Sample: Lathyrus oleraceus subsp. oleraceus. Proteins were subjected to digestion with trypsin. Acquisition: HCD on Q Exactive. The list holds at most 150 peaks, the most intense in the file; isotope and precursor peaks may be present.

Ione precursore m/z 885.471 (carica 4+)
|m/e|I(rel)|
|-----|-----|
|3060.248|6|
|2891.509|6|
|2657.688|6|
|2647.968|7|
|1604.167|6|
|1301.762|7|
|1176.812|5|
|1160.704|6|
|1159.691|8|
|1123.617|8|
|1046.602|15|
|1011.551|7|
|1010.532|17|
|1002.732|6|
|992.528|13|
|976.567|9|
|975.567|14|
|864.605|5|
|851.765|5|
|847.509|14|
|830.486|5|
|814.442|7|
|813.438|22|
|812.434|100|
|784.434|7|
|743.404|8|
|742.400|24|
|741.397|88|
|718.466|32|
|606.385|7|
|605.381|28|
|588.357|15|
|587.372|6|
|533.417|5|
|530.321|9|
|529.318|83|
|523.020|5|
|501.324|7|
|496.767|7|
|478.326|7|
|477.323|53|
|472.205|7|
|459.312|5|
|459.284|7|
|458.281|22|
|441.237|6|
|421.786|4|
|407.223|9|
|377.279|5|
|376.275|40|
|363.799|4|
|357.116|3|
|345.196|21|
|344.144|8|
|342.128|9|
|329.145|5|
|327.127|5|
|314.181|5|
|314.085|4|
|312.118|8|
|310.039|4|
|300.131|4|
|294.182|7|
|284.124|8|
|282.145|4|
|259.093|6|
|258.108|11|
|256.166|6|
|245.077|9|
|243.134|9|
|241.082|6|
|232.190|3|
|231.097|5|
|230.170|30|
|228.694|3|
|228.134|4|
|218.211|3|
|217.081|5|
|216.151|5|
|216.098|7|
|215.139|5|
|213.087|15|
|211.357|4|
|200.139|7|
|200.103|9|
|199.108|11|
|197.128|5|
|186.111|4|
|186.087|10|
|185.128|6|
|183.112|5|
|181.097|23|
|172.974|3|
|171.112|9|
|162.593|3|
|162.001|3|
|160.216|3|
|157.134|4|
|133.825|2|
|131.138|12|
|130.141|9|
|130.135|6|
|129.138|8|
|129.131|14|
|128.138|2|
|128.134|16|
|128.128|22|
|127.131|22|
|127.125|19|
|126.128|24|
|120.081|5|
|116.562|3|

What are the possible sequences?
(+229.16)-DIAPDAPTLEETNANLDEVAALAQELQTK(+229.16)
Match probability: 0.99
Next best: none

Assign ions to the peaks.
126.128  reporter ion
127.125  reporter ion
127.131  reporter ion
128.128  reporter ion
128.134  reporter ion
128.138  reporter ion
129.131  reporter ion
129.138  reporter ion
130.135  reporter ion
130.141  reporter ion
131.138  reporter ion
157.134  int IA-CO
171.112  int VA
181.097  int PT-H2O
185.128  int IA
186.087  int NA
197.128  int TL-H2O
199.108  int PT
200.103  int AQ
200.139  int NL-CO
213.087  int PD
215.139  int TL
216.098  int TN
217.081  int DE-CO
228.134  int NL
230.170  whole tag
231.097  int ET
241.082  int EE-H2O
243.134  int LE
245.077  int DE
256.166  int AAL
258.108  int QE
259.093  int EE
284.124  int APD
300.131  int NAN
329.145  int AQE
344.144  int DEV
345.196  b1+
376.275  y1+
377.279  y1+ isotope
441.237  int PTLE
458.281  b2+
459.284  b2+ isotope
459.312  y2-H2O+
472.205  int NLDE
477.323  y2+
478.326  y2+ isotope
501.324  a3+
529.318  b3+
530.321  b3+ isotope
587.372  y3-H2O+
588.357  y3-NH3+
605.381  y3+
606.385  y3+ isotope
718.466  y4+
741.397  b5+
742.400  b5+ isotope
743.404  b5+ 2nd isotope
784.434  a6+
812.434  b6+
813.438  b6+ isotope
814.442  b6+ 2nd isotope
830.486  y5-NH3+
847.509  y5+
975.567  y6+
976.567  y6+ isotope
992.528  b8-H2O+
1010.532  b8+
1046.602  y7+
1123.617  b9+
1159.691  y8+
1160.704  y8+ isotope
1301.762  y10+

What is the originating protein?
Xylose isomerase (KIW84_040385, A0A9D4XA28, Pisum sativum), residues 147 to 175.

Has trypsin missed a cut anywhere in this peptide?
No missed sites.